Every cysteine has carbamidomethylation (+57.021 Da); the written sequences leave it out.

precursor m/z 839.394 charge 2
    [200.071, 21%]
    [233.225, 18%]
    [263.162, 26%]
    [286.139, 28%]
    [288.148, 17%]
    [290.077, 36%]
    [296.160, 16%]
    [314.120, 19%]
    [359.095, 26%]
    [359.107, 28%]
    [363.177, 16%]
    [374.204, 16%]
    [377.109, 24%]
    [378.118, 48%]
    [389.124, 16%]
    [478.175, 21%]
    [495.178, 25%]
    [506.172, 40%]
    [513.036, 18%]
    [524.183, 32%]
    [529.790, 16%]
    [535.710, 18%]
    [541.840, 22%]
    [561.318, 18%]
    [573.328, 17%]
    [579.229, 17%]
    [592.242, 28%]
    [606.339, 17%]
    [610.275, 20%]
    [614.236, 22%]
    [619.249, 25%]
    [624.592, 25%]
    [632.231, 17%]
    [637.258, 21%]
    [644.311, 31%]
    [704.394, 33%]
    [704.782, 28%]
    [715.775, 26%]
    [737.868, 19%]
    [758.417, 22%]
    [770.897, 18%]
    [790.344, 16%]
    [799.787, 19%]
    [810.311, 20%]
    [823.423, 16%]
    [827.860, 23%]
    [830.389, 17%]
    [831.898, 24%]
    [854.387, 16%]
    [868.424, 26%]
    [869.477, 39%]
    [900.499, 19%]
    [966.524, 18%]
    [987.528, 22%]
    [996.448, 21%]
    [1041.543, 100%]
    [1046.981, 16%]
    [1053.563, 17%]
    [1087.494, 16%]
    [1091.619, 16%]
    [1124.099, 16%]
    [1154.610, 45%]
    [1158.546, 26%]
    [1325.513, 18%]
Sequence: CESFLGDILYM[Oxidation]VSK
ID confidence: probable, 90%
Modified residues: oxidation on M11; Molecular formula: C74H116N16O24S2; Share of listed intensity explained: 29%; Backbone bonds with an ion: 5 of 13; Source protein: Pheromone-processing carboxypeptidase kex1 (kex1, O60123); Residues: 259-272; Taxon: Schizosaccharomyces pombe; Observed mass: 1676.773 Da
Peak labels:
286.139: internal LGD
290.077: b2+
359.107: b3-H2O+
377.109: b3+
506.172: b4-H2O+
524.183: b4+
619.249: b5-H2O+
637.258: b5+
830.389: precursor-H2O++
869.477: y7+
1041.543: y9+
1154.610: y10+

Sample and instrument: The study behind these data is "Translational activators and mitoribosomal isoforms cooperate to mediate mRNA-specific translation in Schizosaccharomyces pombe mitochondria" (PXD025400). The sample was obtained from Schizosaccharomyces pombe 927. Sample details: material: mitochondria; extract: anti-cMyc immunoprecipitate. Peptides were produced with trypsin as the protease. Recorded on timsTOF Pro.